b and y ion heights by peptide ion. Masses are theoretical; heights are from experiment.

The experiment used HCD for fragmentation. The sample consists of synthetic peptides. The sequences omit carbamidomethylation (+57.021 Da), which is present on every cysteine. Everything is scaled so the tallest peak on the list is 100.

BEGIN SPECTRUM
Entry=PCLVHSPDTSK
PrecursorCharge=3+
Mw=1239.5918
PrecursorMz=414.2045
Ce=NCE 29
# mz,intensity [%],annotation
147.113,80,y1
234.145,9,y2
258.091,27,b2
274.140,12,y5²⁺
304.155,100,b5²⁺
317.656,12,y6²⁺
335.193,36,y3
347.671,39,b6²⁺
371.175,49,b3
386.185,35,y7²⁺
453.711,26,b8²⁺
470.243,53,b4
492.261,22,y9²⁺
547.272,96,y5
547.750,16,b10²⁺
572.277,56,y10²⁺
607.302,26,b5
634.304,55,y6
694.334,13,b6
END SPECTRUM

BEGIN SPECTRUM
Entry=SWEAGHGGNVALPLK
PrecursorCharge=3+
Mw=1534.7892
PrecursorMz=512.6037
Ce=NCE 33
# mz,intensity [%],annotation
147.113,78,y1
260.197,88,y2
274.119,62,b2
357.250,100,y3
470.334,14,y4
503.296,34,y10²⁺
531.806,19,y11²⁺
541.371,9,y5
567.325,41,y12²⁺
631.846,89,y13²⁺
811.504,7,y8
868.525,24,y9
END SPECTRUM

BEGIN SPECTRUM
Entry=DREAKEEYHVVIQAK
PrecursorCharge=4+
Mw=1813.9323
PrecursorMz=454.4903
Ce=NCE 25
# mz,intensity [%],annotation
147.113,8,y1
218.150,5,y2
272.135,1,b2
279.684,2,y5²⁺
300.659,2,b5²⁺
329.218,8,y6²⁺
346.208,4,y3
365.180,5,b6²⁺
386.844,27,b9³⁺
397.748,3,y7²⁺
401.178,22,b3
419.867,22,b10³⁺
429.701,9,b7²⁺
448.582,4,y11³⁺
452.890,12,b11³⁺
459.293,28,y4
472.261,35,y12³⁺
479.279,14,y8²⁺
490.584,5,b12³⁺
511.233,7,b8²⁺
533.271,5,b13³⁺
543.801,6,y9²⁺
556.950,3,b14³⁺
558.361,44,y5
579.762,100,b9²⁺
600.310,7,b5
608.322,17,y10²⁺
629.297,13,b10²⁺
657.429,11,y6
678.831,8,b11²⁺
735.373,8,b12²⁺
799.402,4,b13²⁺
END SPECTRUM

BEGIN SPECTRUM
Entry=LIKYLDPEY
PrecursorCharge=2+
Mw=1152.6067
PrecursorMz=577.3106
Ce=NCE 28
# mz,intensity [%],annotation
182.081,100,y1
227.175,22,b2
311.124,5,y2
355.270,7,b3
373.726,4,b6²⁺
408.177,53,y3
422.252,9,b7²⁺
486.774,7,b8²⁺
518.334,16,b4
523.203,21,y4
631.418,25,b5
746.445,59,b6
799.351,4,y6
843.497,4,b7
927.446,75,y7
972.540,59,b8
1040.530,9,y8
END SPECTRUM

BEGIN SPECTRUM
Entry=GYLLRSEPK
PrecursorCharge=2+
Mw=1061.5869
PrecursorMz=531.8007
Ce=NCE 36
# mz,intensity [%],annotation
147.113,22,y1
221.092,24,b2
244.166,100,y2
334.176,14,b3
345.700,1,b6²⁺
365.216,2,y6²⁺
410.222,1,b7²⁺
421.758,8,y7²⁺
447.260,2,b4
458.748,1,b8²⁺
460.240,3,y4
503.290,5,y8²⁺
603.361,12,b5
616.341,10,y5
690.393,8,b6
729.425,30,y6
819.436,79,b7
842.509,34,y7
916.489,1,b8
END SPECTRUM

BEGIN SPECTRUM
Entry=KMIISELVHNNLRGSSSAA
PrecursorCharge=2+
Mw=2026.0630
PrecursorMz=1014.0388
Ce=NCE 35
# mz,intensity [%],annotation
161.092,12,y2
260.143,18,b2
373.227,47,b3
486.311,30,b4
635.311,16,y7
702.385,26,b6
815.470,17,b7
827.929,17,y16²⁺
862.438,18,y9
884.471,20,y17²⁺
949.991,13,y18²⁺
976.481,54,y10
1051.597,13,b9
1113.540,100,y11
1212.608,51,y12
1325.692,21,y13
1541.767,16,y15
END SPECTRUM

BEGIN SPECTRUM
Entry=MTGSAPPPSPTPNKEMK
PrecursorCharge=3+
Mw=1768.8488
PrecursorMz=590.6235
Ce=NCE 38
# mz,intensity [%],annotation
147.113,15,y1
233.095,28,b2
278.153,28,y2
290.117,2,b3
373.697,3,y6²⁺
377.149,2,b4
407.196,6,y3
424.221,4,y7²⁺
448.186,11,b5
472.747,9,y8²⁺
516.263,7,y9²⁺
535.291,6,y4
545.239,7,b6
564.790,17,y10²⁺
613.316,100,y11²⁺
642.292,2,b7
649.334,11,y5
661.842,42,y12²⁺
746.387,53,y6
847.434,8,y7
923.429,4,b10
944.487,38,y8
1031.519,17,y9
1128.572,45,y10
1225.625,37,y11
1322.677,2,y12
END SPECTRUM